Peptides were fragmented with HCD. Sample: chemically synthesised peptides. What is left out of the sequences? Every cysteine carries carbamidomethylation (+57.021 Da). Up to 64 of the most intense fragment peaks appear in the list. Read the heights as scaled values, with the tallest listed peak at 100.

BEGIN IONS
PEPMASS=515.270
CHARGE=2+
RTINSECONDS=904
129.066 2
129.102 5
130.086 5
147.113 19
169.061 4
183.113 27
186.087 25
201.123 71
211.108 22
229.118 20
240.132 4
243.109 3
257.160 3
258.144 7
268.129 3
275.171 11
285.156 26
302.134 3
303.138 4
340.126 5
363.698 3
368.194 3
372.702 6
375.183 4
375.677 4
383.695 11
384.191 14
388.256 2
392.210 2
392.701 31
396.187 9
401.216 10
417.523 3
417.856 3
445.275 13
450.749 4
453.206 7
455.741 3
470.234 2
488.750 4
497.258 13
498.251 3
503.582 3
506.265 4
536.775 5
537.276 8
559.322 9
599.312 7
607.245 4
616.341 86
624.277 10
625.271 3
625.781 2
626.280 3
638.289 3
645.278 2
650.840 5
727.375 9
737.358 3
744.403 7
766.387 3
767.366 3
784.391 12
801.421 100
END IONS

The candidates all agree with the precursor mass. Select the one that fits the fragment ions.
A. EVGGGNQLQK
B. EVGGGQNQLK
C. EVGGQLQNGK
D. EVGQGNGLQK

Candidate D.

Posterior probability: 99%
Annotated peaks: {"y1-H2O": 129.10, "y1-NH3": 130.09, "y1": 147.11, "internal GQ": 186.09, "a2": 201.12, "b2-H2O": 211.11, "b2": 229.12, "internal GQG": 243.11, "y2-H2O": 257.16, "a3": 258.14, "b3-H2O": 268.13, "y2": 275.17, "internal VGQ": 285.16, "y7++": 372.70, "y3": 388.26, "y8-NH3++": 392.70, "b4-H2O": 396.19, "y8++": 401.22, "y4": 445.28, "y9++": 450.75, "b5-H2O": 453.21, "precursor-H2O++": 506.27, "y5": 559.32, "y6-NH3": 599.31, "y6": 616.34, "b7-H2O": 624.28, "y7-NH3": 727.38, "b8-H2O": 737.36, "y7": 744.40, "y8-NH3": 784.39, "y8": 801.42}